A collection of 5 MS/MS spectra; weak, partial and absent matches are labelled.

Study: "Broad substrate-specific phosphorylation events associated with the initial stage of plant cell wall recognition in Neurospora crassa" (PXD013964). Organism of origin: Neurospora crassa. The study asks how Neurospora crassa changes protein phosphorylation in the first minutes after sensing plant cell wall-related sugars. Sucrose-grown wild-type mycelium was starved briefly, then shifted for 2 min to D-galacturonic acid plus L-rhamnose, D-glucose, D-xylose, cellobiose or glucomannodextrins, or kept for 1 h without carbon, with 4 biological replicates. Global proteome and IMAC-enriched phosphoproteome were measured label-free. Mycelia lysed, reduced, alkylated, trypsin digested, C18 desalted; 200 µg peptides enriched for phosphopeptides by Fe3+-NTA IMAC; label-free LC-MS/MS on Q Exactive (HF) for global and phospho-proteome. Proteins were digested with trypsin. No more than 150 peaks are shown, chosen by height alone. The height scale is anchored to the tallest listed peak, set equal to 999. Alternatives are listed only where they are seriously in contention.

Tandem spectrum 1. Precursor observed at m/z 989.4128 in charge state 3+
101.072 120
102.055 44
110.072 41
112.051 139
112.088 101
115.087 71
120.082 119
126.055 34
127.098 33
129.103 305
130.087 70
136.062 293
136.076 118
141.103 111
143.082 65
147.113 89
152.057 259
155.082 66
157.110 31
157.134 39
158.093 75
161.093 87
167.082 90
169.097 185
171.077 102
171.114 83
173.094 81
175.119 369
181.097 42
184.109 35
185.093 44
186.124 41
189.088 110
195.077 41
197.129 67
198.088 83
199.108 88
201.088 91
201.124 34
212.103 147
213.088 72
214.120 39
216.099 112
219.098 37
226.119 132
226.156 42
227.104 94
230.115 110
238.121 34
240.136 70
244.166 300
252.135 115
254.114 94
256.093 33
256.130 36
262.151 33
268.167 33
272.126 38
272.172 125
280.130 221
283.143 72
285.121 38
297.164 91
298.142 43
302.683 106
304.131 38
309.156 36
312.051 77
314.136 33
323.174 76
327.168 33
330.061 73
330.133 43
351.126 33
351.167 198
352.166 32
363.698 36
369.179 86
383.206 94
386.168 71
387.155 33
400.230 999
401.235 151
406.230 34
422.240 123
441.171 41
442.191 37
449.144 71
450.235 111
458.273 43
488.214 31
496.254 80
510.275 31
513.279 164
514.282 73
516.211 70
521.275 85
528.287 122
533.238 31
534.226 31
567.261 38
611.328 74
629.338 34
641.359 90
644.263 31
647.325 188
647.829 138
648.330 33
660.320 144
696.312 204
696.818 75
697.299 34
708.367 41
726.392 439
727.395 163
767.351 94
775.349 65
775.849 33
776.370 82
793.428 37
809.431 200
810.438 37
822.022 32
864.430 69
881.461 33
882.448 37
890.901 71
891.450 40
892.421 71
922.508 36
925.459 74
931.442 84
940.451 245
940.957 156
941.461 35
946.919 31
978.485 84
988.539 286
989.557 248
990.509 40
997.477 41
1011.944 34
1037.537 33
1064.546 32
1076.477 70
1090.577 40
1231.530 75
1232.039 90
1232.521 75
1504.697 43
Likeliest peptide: QTSSFYAPESQSDTDADDLT[+79.9663]PTQPGAR selected as M+1
Confidence: very low
Alternatives: QTSS[+79.9663]FYAPESQSDTDADDLTPTQPGAR selected as M+1 (very low); QTS[+79.9663]SFYAPESQSDTDADDLTPTQPGAR selected as M+1 (very low); QTS[+79.9663]SFYAPESQ[+0.9840]SDTDADDLTPTQPGAR (very low)
Precursor neutral mass: 2965.217 Da (M+1 peak)
Ions assigned (first sequence):
ion	m/z
y1	175.12
y4	400.23
y5	528.29
y6	629.34
y7	726.39
y7++	363.70
b2	230.12
y1-H2O	157.11
y1-NH3	158.09
y4-NH3	383.21
y5-NH3++	256.13
y6-H2O	611.33
y7-H2O	708.37
y8-H3PO4	809.43
y9-H3PO4	922.51
y10-H3PO4	1037.54
b2-H2O	212.10
b2-NH3	213.09
b4-H2O	386.17
b4-NH3	387.16
b5-H2O	533.24
b5-NH3	534.23
b6-H2O	696.31
b7-H2O	767.35
a1	101.07
internal PGA	226.12
internal APE-H2O	280.13
internal APE	298.14
internal PTQ-H2O	309.16
internal PES	314.14
internal PTQ	327.17
internal PESQ	442.19
immonium E	102.06
immonium R-NH3	112.09
immonium F	120.08
immonium Y	136.08
y4 M+1	401.24
y7 M+1	727.40
y8-H3PO4 M+1	810.44

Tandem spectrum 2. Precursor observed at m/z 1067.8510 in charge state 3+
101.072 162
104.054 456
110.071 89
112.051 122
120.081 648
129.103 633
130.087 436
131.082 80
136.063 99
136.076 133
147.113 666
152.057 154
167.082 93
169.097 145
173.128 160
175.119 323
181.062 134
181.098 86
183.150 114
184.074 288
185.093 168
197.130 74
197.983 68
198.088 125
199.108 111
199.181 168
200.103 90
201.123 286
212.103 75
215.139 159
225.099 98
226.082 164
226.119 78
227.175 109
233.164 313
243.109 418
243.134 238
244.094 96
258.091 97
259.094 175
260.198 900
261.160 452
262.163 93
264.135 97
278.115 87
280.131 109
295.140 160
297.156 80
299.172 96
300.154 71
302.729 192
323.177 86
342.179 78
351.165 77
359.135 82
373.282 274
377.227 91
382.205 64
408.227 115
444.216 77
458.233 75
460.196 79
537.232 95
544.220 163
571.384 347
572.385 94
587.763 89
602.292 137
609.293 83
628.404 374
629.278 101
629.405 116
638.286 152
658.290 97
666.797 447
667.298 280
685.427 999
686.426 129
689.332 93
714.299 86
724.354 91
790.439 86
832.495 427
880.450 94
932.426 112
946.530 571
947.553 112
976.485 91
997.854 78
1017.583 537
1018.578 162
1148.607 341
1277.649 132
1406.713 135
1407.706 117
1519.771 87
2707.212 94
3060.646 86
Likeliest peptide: QNPPS[+79.9663]LSSTVTTGMSLIEEMANFGGPTLLK selected as M+1
Confidence: very low
Alternatives: QNPPSLSS[+79.9663]TVTTGMSLIEEMANFGGPTLLK selected as M+1 (very low); QNPPSLS[+79.9663]STVTTGMSLIEEMANFGGPTLLK selected as M+1 (very low); QNPPSLSST[+79.9663]VTTGMSLIEEMANFGGPTLLK selected as M+1 (very low)
Precursor neutral mass: 3200.531 Da (M+1 peak)
Ions assigned (first sequence):
ion	m/z
y1	147.11
y2	260.20
y3	373.28
y5	571.38
y6	628.40
y7	685.43
y8	832.50
y9	946.53
y10	1017.58
y11	1148.61
y12	1277.65
y13	1406.71
y14	1519.77
b2	243.11
y1-H2O	129.10
y1-NH3	130.09
b2-H2O	225.10
b2-NH3	226.08
a1	101.07
internal LS-CO	173.13
internal PT-H2O	181.10
internal TL-H2O	197.13
internal PT	199.11
internal LI-CO	199.18
internal LS	201.12
internal NP	212.10
internal TL	215.14
internal LI	227.18
internal IE	243.13
internal EE	259.09
immonium M	104.05
immonium F	120.08
y5 M+1	572.39
y6 M+1	629.41
y7 M+1	686.43
y10 M+1	1018.58
y13 M+1	1407.71

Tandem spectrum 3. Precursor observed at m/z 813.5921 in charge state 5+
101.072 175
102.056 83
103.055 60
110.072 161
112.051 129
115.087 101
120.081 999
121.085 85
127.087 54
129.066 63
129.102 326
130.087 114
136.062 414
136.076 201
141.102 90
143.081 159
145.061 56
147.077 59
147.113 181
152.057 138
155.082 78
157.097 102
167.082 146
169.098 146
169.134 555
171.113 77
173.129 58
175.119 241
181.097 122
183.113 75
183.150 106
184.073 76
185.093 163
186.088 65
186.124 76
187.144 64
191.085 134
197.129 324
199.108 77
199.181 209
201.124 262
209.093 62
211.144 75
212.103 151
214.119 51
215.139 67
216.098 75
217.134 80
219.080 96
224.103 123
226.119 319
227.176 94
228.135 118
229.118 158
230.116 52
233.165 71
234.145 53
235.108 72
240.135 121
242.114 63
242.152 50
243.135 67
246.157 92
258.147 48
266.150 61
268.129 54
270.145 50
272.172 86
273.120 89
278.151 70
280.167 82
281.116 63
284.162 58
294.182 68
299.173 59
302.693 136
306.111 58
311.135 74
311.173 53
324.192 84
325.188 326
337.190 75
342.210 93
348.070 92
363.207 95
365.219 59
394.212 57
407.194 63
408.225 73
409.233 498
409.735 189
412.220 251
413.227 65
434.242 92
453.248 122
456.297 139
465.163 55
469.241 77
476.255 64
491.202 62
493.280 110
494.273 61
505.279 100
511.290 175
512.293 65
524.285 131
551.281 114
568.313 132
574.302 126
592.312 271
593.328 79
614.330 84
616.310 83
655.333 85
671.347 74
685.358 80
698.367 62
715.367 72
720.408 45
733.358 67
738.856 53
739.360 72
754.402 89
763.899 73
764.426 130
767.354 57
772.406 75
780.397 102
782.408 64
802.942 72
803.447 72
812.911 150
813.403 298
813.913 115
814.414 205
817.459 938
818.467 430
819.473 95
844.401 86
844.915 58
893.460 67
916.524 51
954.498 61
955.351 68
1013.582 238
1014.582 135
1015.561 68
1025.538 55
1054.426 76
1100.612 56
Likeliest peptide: SMSGQSFDDVFGPSLNVPVQS[+79.9663]PTPPPAAASPVPQVQAFK selected as M+2
Confidence: very low
Alternatives: SMSGQSFDDVFGPSLNVPVQSPT[+79.9663]PPPAAASPVPQVQAFK selected as M+2 (very low); SMSGQSFDDVFGPSLNVPVQSPTPPPAAAS[+79.9663]PVPQVQAFK selected as M+2 (very low); SMSGQSFDDVFGPSLN[+0.9840]VPVQSPT[+79.9663]PPPAAASPVPQVQAFK selected as M+1 (very low)
Precursor neutral mass: 4062.924 Da (M+2 peak)
Ions assigned (first sequence):
ion	m/z
y1	147.11
y2	294.18
y3	365.22
y3++	183.11
y4	493.28
y6	720.41
y7	817.46
y7++	409.23
y8	916.52
y9	1013.58
y10	1100.61
y16++	802.94
b2	219.08
b3	306.11
b9	955.35
b10	1054.43
y1-H2O	129.10
y1-NH3	130.09
y4-NH3	476.26
a2	191.09
internal AAS-H2O	212.10
internal AAA	214.12
internal GPS-H2O	224.10
internal AAS	230.12
internal PAA	240.14
internal GPS	242.11
internal PPA	266.15
internal SGQ	273.12
internal SPV	284.16
internal VQA	299.17
internal NVP	311.17
internal PVQ	325.19
internal PPAA	337.19
internal PPAAA	408.23
internal PSLN	412.22
internal PPPAA	434.24
internal PQVQ	453.25
internal SFDD	465.16
internal PPPAAA	505.28
internal PSLNV	511.29
internal PQVQA	524.29
immonium Q	101.07
immonium F	120.08
immonium F M+1	121.09
y7++ M+1	409.74
internal PSLN M+1	413.23
internal PSLNV M+1	512.29
y16++ M+1	803.45
y7 M+1	818.47
y7 M+2	819.47
y9 M+1	1014.58

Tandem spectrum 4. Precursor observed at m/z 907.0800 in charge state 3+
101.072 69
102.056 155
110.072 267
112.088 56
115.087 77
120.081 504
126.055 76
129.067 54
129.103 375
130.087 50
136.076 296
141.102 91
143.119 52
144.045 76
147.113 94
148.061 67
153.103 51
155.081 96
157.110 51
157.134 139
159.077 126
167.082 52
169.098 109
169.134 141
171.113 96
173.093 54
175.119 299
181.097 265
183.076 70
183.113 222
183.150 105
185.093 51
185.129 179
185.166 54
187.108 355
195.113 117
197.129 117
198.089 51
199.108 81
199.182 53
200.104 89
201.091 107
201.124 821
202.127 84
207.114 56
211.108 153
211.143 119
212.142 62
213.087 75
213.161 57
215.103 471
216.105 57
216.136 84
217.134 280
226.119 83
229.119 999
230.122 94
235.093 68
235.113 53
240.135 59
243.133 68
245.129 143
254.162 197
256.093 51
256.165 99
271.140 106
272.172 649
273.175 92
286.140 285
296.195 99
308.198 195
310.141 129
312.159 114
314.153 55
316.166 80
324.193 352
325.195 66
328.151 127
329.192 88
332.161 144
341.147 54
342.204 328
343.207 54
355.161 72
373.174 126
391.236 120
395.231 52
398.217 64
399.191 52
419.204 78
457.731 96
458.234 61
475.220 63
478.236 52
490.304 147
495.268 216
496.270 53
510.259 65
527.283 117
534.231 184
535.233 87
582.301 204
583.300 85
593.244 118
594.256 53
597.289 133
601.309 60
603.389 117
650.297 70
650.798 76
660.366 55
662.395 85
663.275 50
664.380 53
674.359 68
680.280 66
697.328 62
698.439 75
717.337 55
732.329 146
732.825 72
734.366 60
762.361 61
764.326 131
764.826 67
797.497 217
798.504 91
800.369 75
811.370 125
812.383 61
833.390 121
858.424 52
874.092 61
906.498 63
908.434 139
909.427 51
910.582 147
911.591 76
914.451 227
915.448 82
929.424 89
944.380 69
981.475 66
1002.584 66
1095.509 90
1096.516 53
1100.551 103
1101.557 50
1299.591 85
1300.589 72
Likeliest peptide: EVLAPFSMSHTNGRTT[+79.9663]PVDSKFSE selected as M+2
Confidence: very low
Alternatives: EVLAPFS[+79.9663]MSHTNGRTTPVDSKFSE selected as M+2 (very low); EVLAPFSMS[+79.9663]HTNGRTTPVDSKFSE selected as M+2 (very low); EVLAPFSMSHT[+79.9663]NGRTTPVDSKFSE selected as M+2 (very low)
Precursor neutral mass: 2718.218 Da (M+2 peak)
Ions assigned (first sequence):
ion	m/z
y1	148.06
y2	235.09
y4	510.26
y5	597.29
b2	229.12
b3	342.20
b2-H2O	211.11
b3-H2O	324.19
b4-H2O	395.23
a1	102.06
a2	201.12
internal PVD	312.16
internal PFS-H2O	314.15
internal APF	316.17
internal PFS	332.16
internal PVDS	399.19
internal PVDSK	527.28
immonium H	110.07
immonium R-NH3	112.09
immonium F	120.08
a2 M+1	202.13
b2 M+1	230.12
b3-H2O M+1	325.20
b3 M+1	343.21

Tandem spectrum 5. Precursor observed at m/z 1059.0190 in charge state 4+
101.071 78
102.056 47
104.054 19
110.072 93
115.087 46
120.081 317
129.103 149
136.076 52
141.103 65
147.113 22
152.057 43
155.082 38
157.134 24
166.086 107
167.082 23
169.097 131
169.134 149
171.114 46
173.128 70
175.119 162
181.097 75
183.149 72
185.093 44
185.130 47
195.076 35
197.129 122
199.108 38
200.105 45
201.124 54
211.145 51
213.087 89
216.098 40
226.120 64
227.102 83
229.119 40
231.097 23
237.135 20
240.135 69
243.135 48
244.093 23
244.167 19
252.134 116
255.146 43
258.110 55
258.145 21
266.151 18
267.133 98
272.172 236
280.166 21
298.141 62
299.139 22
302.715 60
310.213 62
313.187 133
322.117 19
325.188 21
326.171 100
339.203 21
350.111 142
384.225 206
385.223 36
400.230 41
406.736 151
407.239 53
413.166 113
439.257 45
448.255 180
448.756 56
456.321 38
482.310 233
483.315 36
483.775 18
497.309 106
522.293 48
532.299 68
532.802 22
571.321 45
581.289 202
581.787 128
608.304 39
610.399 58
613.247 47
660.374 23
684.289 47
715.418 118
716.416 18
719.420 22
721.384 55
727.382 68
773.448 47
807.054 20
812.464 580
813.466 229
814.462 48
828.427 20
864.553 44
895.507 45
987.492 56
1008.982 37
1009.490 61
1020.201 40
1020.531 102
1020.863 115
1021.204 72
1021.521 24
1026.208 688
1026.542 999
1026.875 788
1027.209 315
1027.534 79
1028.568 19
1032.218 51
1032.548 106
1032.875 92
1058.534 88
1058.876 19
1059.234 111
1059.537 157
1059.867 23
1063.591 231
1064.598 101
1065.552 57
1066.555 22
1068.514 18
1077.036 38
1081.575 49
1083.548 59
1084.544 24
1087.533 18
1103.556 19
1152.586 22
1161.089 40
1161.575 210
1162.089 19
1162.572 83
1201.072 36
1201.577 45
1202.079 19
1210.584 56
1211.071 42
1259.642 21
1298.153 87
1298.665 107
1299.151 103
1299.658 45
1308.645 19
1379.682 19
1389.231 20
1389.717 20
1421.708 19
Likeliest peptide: EKVDLFVHDPSEPAISHAPT[+79.9663]PAPVIETIPAT[+79.9663]PPASSVVR selected as M+1
Confidence: low
Alternatives: EKVDLFVHDPS[+79.9663]EPAISHAPTPAPVIETIPAT[+79.9663]PPASSVVR selected as M+1 (very low); EKVDLFVHDPSEPAIS[+79.9663]HAPTPAPVIETIPAT[+79.9663]PPASSVVR selected as M+1 (very low)
Precursor neutral mass: 4232.047 Da (M+1 peak)
Ions assigned (first sequence):
ion	m/z
y1	175.12
y7	715.42
y8	812.46
y8++	406.74
y11	1161.58
y11++	581.29
b2	258.15
b9	1083.55
b22+++	807.05
y9-H3PO4	895.51
y9-H3PO4++	448.26
y10-H3PO4++	483.78
y11-H3PO4	1063.59
y11-H3PO4++	532.30
y21-H3PO4++	1081.58
b2-H2O	240.14
b3-H2O	339.20
b9-H2O	1065.55
b20-H3PO4++	1077.04
b22-H3PO4++	1161.09
b22-H2O++	1201.07
a1	102.06
internal PAP	266.15
internal EPA	298.14
internal PVI	310.21
internal APT[+79.9663]	350.11
internal PVIE	439.26
immonium H	110.07
immonium F	120.08
y8++ M+1	407.24
y9-H3PO4++ M+1	448.76
y11-H3PO4++ M+1	532.80
y11++ M+1	581.79
y7 M+1	716.42
y8 M+1	813.47
y8 M+2	814.46
y11-H3PO4 M+1	1064.60
b9-H2O M+1	1066.56
b9 M+1	1084.54
y11 M+1	1162.57
b22-H2O++ M+1	1201.58
b22-H2O++ M+2	1202.08